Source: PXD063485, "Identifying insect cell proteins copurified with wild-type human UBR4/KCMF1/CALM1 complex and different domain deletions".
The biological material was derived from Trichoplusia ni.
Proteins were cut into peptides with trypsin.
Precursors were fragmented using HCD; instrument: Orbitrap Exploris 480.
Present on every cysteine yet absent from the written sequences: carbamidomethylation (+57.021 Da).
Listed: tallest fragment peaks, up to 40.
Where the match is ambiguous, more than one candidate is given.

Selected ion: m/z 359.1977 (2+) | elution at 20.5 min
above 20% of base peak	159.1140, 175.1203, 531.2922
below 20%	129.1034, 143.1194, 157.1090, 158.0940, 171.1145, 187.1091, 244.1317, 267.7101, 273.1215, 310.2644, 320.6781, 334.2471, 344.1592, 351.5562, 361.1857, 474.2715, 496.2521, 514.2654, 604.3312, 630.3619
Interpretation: SVGLADR, probability 99%
Mods: none; Formula: C29H52N10O11; Mass error: -1.2 ppm; Explained intensity: 96%; Bond coverage: 5 of 6; Protein: (E3-independent) E2 ubiquitin-conjugating enzyme (LOC113508721, A0A7E5X590); Location: 75-81; Species: Trichoplusia ni; Stretches of unproven order: A5-D6
Peaks accounted for: a2 159.11; y5 531.29; y1 175.12; b2 187.11; y3 361.19; b3 244.13; internal-GL 171.11; y3-NH3 344.16; internal-GL-CO 143.12; y4 474.27; y1-NH3 158.09; y6 630.36; y2-NH3 273.12; y5-NH3 514.27; y1-H2O 157.11